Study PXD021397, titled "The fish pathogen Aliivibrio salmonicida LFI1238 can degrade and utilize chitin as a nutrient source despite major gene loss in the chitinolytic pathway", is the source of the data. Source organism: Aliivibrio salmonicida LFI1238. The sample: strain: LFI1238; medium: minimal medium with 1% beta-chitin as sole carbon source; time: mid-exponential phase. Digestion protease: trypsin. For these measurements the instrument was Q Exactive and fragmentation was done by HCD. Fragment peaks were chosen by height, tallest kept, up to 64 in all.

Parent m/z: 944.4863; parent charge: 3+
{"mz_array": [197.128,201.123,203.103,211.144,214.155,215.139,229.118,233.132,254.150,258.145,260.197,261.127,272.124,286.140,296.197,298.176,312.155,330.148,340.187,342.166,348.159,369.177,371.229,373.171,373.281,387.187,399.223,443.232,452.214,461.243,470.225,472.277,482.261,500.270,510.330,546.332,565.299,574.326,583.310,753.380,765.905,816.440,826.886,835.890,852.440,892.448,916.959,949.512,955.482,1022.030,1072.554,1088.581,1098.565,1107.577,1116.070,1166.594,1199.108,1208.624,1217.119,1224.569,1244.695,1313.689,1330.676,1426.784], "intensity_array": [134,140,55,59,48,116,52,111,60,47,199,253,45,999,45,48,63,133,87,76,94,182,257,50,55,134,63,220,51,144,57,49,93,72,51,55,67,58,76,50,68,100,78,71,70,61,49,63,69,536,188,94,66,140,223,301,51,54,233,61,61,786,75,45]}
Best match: LGDLTTSTPLEC[+57.0215]WIRPVGC[+57.0215]SNTIIK (near certain, 99%)
PTMs: carbamidomethylation on C12 and carbamidomethylation on C19
Monoisotopic mass: 2830.4357 Da
Precursor mass error: +0.5 ppm
Backbone bonds with an ion: 12 of 24
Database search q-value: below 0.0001
Protein: inorganic diphosphatase (ppaC, B6ES08)
Observed mass: 2830.437 Da
Residues whose order the peaks leave open: L1-D3, P9-L10, C12-R15, P16-V17, G18-T22, I24-K25
Assignments:
260.197  y2
373.281  y3
892.448  y8
1088.581  y10
852.440  y14++
916.959  y15++
1022.030  y17++
1072.554  y18++
1116.070  y19++
1166.594  y20++
1217.119  y21++
286.140  b3
399.223  b4
500.270  b5
482.261  b5-H2O
583.310  b6-H2O
258.145  a3
371.229  a4
472.277  a5
197.128  int(PV)
201.123  int(DL-CO)
203.103  int(TT)
211.144  int(PL)
215.139  int(LT)
229.118  int(DL)
254.150  int(PVG)
340.187  int(PLE)
387.187  int(GDLT)
Further peaks fit a co-eluting peptide: M[+15.9949]LSLIPTAEVPVTNMVR [z=2] - b2 261.127, b3 348.159, b4 461.243, b5 574.326, y7 816.440, y12 1313.689